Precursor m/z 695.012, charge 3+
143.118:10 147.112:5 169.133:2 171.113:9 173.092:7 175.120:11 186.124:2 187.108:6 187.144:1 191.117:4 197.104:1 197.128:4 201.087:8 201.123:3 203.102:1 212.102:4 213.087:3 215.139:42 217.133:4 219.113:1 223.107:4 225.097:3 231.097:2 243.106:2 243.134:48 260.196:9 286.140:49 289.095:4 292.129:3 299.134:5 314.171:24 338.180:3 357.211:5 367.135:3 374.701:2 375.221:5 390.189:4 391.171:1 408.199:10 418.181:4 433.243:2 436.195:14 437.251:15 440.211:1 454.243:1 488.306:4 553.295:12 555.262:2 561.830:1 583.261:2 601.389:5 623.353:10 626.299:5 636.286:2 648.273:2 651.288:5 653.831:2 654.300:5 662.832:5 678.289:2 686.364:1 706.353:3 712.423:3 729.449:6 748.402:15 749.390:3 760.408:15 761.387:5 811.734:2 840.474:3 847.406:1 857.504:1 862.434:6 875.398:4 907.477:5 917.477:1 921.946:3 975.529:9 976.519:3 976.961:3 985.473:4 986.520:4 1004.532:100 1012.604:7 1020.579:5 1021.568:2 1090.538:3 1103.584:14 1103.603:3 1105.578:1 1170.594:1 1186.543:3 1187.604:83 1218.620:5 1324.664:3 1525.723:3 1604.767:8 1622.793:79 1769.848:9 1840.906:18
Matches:
1. LEAFPNSHPDLNPVDVYR	0.99
Formula: C94H139N25O29 | Calculated monoisotopic mass: 2082.0171 Da | Share of listed intensity explained: 53% | Backbone bonds with an ion: 15 of 17 | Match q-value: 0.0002 | Precursor neutral mass: 2082.014 Da
Ions assigned: 175.12 (y(1)), 338.18 (y(2)), 437.25 (y(3)), 748.40 (y(6)), 374.70 (y(6)(2+)), 862.43 (y(7)), 975.53 (y(8)), 1090.54 (y(9)), 1187.60 (y(10)), 1324.66 (y(11)), 662.83 (y(11)(2+)), 706.35 (y(12)(2+)), 1525.72 (y(13)), 1622.79 (y(14)), 1769.85 (y(15)), 1840.91 (y(16)), 985.47 (y(17)(2+)), 243.13 (b(2)), 314.17 (b(3)), 1170.59 (y(10)-NH3), 653.83 (y(11)-H2O(2+)), 1604.77 (y(14)-H2O), 976.96 (y(17)-NH3(2+)), 440.21 (b(8)-NH3(2+)), 215.14 (a(2)), 169.13 (int. PV-CO), 173.09 (int. EA-CO), 191.12 (int. AF-CO), 197.10 (int. SH-CO), 197.13 (int. PV), 201.09 (int. EA), 212.10 (int. PN), 213.09 (int. PD), 219.11 (int. AF), 225.10 (int. SH), 299.13 (int. PNS), 436.20 (int. PNSH), 648.27 (int. PNSHPD)

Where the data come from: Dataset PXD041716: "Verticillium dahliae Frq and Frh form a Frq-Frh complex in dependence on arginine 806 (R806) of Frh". Sample: Verticillium dahliae JR2. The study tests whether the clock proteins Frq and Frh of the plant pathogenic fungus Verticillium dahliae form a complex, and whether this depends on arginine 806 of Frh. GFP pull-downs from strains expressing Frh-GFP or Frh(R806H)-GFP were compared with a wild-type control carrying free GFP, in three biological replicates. Recorded for this sample: strain: JR2; material: mycelium; medium: simulated xylem medium; time: 2 days; extract: GFP pull-down eluate. enzyme=trypsin. MS instrument: Q Exactive HF. Peaks come from MaxQuant's processed lists, in which most multiply charged fragments are given as 1+.